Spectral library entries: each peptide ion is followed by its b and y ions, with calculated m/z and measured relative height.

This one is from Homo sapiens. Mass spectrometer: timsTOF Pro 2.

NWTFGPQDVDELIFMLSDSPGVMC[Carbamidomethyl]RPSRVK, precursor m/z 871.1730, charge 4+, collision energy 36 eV
788.390=100.0% y14(2+)
1040.529=57.2% y18(2+)
983.987=53.1% y17(2+)
549.246=46.6% b4
1219.105=45.2% y21(2+)
643.845=43.8% y11(2+)
1132.608=41.0% y9
402.177=39.0% b3
910.452=36.5% y16(2+)
586.367=34.1% y5
744.874=33.1% y13(2+)
301.130=32.8% b2
844.932=31.0% y15(2+)
606.267=29.3% b5
1161.592=29.3% y20(2+)
946.405=26.2% b8
902.499=25.2% y7
1402.627=21.0% b12
1289.543=20.7% b11
1097.071=19.7% y19(2+)
687.361=18.3% y12(2+)
1045.474=14.1% b9
1160.501=9.7% b10

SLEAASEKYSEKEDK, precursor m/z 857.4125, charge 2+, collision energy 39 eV
330.166=100.0% b3
648.320=66.7% y5
262.140=62.9% y2
391.182=59.9% y3
1242.585=37.9% y10
1452.685=37.1% b13
735.352=36.4% y6
1066.505=6.8% b10

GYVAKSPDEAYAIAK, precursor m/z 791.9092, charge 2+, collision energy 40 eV
320.160=100.0% b3
221.092=93.8% b2
1064.526=90.7% y10
1263.658=77.0% y12
565.334=70.8% y5
977.494=70.2% y9
636.372=63.3% y6
331.234=60.9% y3
1192.621=60.9% y11
947.447=54.6% b9
519.293=53.4% b5
1018.484=49.7% b10
218.150=48.4% y2
391.198=46.6% b4
402.271=41.6% y4
606.325=38.5% b6
880.441=28.6% y8
703.377=26.1% b7
1252.584=24.2% b12
1181.547=22.4% b11
1365.668=14.3% b13
765.414=7.5% y7

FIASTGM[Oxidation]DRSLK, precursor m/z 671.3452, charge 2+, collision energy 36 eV
503.330=100.0% y4
419.229=89.0% b4
618.357=83.4% y5
765.392=77.9% y6
923.461=74.8% y8
1195.578=71.6% b11
1082.494=64.6% b10
1081.531=55.1% y10
1010.494=52.7% y9
822.414=50.4% y7
261.160=49.6% b2
520.277=36.2% b5

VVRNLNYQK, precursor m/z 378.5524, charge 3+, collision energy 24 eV
468.257=100.0% y7(2+)
517.791=84.6% y8(2+)
469.288=67.1% b4
355.245=64.5% b3
696.415=49.0% b6
859.478=47.7% b7
552.278=45.6% y4
582.372=31.5% b5
438.235=30.2% y3

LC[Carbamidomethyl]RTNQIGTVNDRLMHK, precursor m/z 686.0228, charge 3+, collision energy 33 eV
387.190=100.0% b6(2+)
943.478=73.6% b8
886.948=67.2% b15(2+)
799.424=64.0% y6
955.478=57.6% b16(2+)
886.456=56.0% b7
645.314=55.2% b5
522.766=53.6% b9(2+)
913.467=52.0% y7
773.372=40.8% b6

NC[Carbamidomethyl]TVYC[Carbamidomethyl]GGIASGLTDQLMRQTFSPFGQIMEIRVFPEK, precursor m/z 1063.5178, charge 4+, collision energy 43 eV
1025.418=100.0% b9
475.197=71.0% b4
638.260=61.5% b5
888.530=60.4% y7
845.953=55.6% y14(2+)
798.291=54.4% b6
912.334=53.9% b8
1613.823=44.4% y28(2+)
1593.846=43.8% y13
275.081=43.2% b2
376.129=32.5% b3

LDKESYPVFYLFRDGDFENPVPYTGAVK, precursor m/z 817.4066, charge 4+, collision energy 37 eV
735.404=100.0% y7
736.351=48.5% b6
368.205=42.1% y7(2+)
417.206=36.3% b7(2+)
466.740=36.0% b8(2+)
747.367=34.8% y14(2+)
540.274=33.2% b9(2+)
317.218=32.3% y3
829.932=31.4% b13(2+)
1111.526=29.3% b18(2+)
804.881=28.7% y15(2+)
1047.004=28.3% b17(2+)
374.240=27.4% y4
486.256=27.4% b4
1168.547=26.2% b19(2+)
678.348=25.9% b11(2+)
956.465=25.9% y17(2+)
475.287=25.6% y5
357.213=24.7% b3
931.525=24.4% y9
882.931=23.8% y16(2+)
466.266=22.9% y9(2+)
973.470=22.9% b16(2+)
834.472=22.3% y8
1242.604=21.0% b10
833.404=20.1% b7
638.351=19.2% y6
1079.541=15.6% b9
1266.608=15.2% b21(2+)
621.806=14.6% b10(2+)
573.288=13.4% b5
932.472=11.6% b8
1355.688=9.8% b11

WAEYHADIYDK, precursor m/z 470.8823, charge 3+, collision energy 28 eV
612.780=100.0% y10(2+)
213.105=99.4% y3(2+)
431.209=97.0% y7(2+)
425.203=89.9% y3
262.140=76.8% y2
577.262=75.0% y9(2+)
873.353=58.9% b7
493.722=57.7% b8(2+)
861.410=54.2% y7
575.254=51.2% b9(2+)
687.289=48.8% b5
512.740=46.4% y8(2+)
258.124=45.8% b2
724.351=45.2% y6
538.287=39.3% y4
1024.473=30.3% y8
653.314=11.9% y5

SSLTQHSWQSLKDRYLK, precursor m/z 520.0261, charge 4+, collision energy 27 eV
844.947=100.0% y13(2+)
1022.599=96.4% y8
780.918=85.1% y12(2+)
411.745=76.8% y6(2+)
511.803=67.0% y8(2+)
712.388=61.9% y11(2+)
468.287=59.3% y7(2+)
935.567=59.3% y7
822.483=55.2% y6
288.155=50.0% b3
895.471=48.5% y14(2+)
1055.490=46.4% b9
668.872=45.4% y10(2+)
517.262=44.8% b5
694.388=38.1% y5
575.833=35.6% y9(2+)
1150.658=33.5% y9
579.361=23.2% y4

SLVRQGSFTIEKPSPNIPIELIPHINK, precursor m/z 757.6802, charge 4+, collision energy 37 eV
608.352=100.0% y5
928.007=75.0% b17(2+)
875.473=72.5% b8
609.828=66.3% b11(2+)
765.917=65.8% b14(2+)
641.373=64.3% b6
261.156=63.8% y2
587.353=60.7% y10(2+)
970.054=59.7% y17(2+)
871.465=59.2% b16(2+)
1173.699=58.2% y10
511.299=57.7% y4
976.521=56.6% b9
721.436=46.9% y6
1076.646=36.7% y9
728.405=36.2% b7
1346.743=32.6% b12
834.520=29.6% y7
963.562=28.6% y8
1218.648=20.9% b11
1097.597=15.3% b20(2+)
1530.828=12.8% b14

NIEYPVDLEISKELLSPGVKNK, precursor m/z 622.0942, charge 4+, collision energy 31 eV
771.448=100.0% y14(2+)
983.565=98.7% y18(2+)
642.393=96.8% y6
706.927=94.9% y13(2+)
321.700=88.5% y6(2+)
365.216=87.8% y7(2+)
885.504=81.4% y16(2+)
650.385=70.5% y12(2+)
842.509=69.9% y8
955.594=68.6% y9
729.425=59.6% y7
545.341=55.1% y5
357.177=54.5% b3
389.251=53.9% y3
765.888=47.4% b13(2+)
935.038=28.2% y17(2+)
1412.847=28.2% y13
617.293=27.6% b5
520.240=26.3% b4
1299.763=6.4% y12